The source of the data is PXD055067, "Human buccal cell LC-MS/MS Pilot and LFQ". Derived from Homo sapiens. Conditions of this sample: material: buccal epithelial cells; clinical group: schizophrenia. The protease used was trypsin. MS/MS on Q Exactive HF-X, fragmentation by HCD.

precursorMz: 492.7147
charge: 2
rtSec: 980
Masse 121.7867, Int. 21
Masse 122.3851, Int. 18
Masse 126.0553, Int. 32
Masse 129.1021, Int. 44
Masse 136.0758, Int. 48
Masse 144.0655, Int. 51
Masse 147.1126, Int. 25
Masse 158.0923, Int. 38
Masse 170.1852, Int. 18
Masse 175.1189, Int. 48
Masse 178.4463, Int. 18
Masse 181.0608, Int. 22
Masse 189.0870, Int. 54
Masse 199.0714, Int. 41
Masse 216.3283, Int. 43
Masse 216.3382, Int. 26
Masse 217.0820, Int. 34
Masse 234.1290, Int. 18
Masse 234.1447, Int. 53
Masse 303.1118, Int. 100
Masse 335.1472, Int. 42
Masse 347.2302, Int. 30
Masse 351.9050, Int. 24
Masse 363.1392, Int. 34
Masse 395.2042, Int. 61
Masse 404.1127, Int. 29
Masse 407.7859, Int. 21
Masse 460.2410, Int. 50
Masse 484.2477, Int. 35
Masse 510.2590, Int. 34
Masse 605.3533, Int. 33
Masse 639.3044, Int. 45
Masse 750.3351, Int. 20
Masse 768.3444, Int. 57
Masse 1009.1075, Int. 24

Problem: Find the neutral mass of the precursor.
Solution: 983.415 Da, where the mass equals 2 times (m/z − 1.00728).

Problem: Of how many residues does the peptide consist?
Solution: 8 residues long.

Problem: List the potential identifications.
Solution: DTEEM(+31.99)LSK (0.90)

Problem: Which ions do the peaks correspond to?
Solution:
| m/z | ion |
|---|---|
| 129.1021 | y(1)-H2O |
| 147.1126 | y(1) |
| 189.0870 | a(2) |
| 199.0714 | b(2)-H2O |
| 217.0820 | b(2) |
| 234.1447 | y(2) |
| 347.2302 | y(3) |
| 510.2590 | y(4) |
| 639.3044 | y(5) |
| 750.3351 | y(6)-H2O |
| 768.3444 | y(6) |

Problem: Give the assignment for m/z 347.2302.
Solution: The ion y(3) gives the peak at m/z 347.2302; it corresponds to the last 3 residues (LSK), charge 1+.

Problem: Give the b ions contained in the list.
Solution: b2.

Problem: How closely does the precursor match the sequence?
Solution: Calculation gives m/z 492.7131, hence an error of +3.2 ppm.